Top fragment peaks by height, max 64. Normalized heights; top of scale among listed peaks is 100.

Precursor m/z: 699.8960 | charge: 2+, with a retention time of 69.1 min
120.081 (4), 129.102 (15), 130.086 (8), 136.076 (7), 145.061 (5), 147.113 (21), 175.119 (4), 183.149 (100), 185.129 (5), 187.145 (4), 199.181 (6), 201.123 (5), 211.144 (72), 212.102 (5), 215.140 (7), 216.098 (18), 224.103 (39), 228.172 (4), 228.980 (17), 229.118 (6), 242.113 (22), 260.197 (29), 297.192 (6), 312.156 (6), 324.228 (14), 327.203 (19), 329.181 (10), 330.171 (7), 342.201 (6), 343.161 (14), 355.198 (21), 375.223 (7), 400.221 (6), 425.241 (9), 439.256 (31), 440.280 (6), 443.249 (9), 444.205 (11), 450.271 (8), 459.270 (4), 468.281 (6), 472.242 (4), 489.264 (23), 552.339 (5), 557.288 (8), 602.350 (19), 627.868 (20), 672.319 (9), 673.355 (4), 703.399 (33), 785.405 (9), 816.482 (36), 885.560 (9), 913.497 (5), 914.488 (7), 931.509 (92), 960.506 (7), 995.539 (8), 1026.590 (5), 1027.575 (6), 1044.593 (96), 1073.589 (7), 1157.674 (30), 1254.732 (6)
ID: GSPLLDLTLNDIK - 99%
Modified residues: none; Calculated mass: 1397.7766 Da; Matched intensity: 83%; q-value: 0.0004; Observed mass: 1397.777 Da; Residues the ladder does not order: G1-S2
Ions assigned: y1 = 147.113 | y2 = 260.197 | y3 = 375.223 | y4 = 489.264 | y5 = 602.350 | y6 = 703.399 | y7 = 816.482 | y8 = 931.509 | y9 = 1044.593 | y10 = 1157.674 | y11 = 1254.732 | y11++ = 627.868 | b2 = 145.061 | b3 = 242.113 | b4 = 355.198 | b5 = 468.281 | y1-H2O = 129.102 | y1-NH3 = 130.086 | y4-NH3 = 472.242 | y8-H2O = 913.497 | y8-NH3 = 914.488 | y9-H2O = 1026.590 | y9-NH3 = 1027.575 | b3-H2O = 224.103 | b5-H2O = 450.271 | a4 = 327.203 | internal-PL-CO = 183.149 | internal-LT-CO = 187.145 | internal-LD-CO = 201.123 | internal-PL = 211.144 | internal-LT = 215.140 | internal-LD = 229.118 | internal-PLL = 324.228 | internal-TLN = 329.181 | internal-LLD = 342.201 | internal-LND = 343.161 | internal-PLLD = 439.256 | internal-LDLT = 443.249 | internal-TLND = 444.205 | internal-PLLDL = 552.339

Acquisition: Sample conditions: organism: Metallosphaera javensis and Candidatus Micrarchaeota ARM-1; material: whole cells; treatment: co-culture with symbiont ARM-1. The peptides come from proteins digested with trypsin. For these measurements the instrument was Orbitrap Exploris 480 and fragmentation was done by HCD.